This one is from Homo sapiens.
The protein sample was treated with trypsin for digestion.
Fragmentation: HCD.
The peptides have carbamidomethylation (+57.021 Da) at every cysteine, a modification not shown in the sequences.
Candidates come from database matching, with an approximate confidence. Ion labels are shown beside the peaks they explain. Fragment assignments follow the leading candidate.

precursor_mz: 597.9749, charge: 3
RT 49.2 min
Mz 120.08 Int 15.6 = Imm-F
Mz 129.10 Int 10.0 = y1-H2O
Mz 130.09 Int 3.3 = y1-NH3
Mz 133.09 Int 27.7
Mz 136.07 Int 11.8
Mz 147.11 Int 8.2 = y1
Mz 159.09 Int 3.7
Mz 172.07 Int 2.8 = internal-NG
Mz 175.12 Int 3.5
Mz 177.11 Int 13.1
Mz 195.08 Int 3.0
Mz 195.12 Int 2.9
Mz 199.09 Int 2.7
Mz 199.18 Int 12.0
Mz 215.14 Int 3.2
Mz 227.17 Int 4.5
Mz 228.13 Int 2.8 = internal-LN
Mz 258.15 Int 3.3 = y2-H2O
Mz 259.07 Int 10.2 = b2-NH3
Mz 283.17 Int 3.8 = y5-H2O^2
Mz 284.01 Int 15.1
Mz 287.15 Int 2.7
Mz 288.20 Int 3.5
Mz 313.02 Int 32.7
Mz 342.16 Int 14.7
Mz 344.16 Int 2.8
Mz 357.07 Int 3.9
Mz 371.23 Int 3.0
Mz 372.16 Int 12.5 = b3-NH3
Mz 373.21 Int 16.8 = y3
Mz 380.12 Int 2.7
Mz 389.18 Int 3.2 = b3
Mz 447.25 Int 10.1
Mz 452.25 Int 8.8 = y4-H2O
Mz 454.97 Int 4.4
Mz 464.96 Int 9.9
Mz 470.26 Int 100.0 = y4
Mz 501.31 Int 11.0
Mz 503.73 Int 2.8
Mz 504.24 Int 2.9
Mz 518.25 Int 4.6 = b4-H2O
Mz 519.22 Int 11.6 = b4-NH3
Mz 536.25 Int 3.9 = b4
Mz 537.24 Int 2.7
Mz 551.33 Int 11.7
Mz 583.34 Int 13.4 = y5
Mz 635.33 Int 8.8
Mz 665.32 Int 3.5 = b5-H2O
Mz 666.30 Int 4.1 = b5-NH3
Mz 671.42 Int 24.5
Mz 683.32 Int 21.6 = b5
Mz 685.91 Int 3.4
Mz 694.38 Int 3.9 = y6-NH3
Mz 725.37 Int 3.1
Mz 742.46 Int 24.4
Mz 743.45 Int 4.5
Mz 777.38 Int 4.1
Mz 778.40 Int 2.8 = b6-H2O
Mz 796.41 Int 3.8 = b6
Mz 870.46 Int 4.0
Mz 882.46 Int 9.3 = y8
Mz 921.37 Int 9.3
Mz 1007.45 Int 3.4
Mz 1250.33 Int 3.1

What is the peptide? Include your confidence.
QM[Oxidation]IFFLNGNQLPPEK (99%)

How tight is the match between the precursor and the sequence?
That is an error of +0.2 ppm, since the calculated m/z is 597.9748.

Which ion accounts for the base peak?
At m/z 470.26: y4, corresponding to the last 4 residues (PPEK), charge 1+.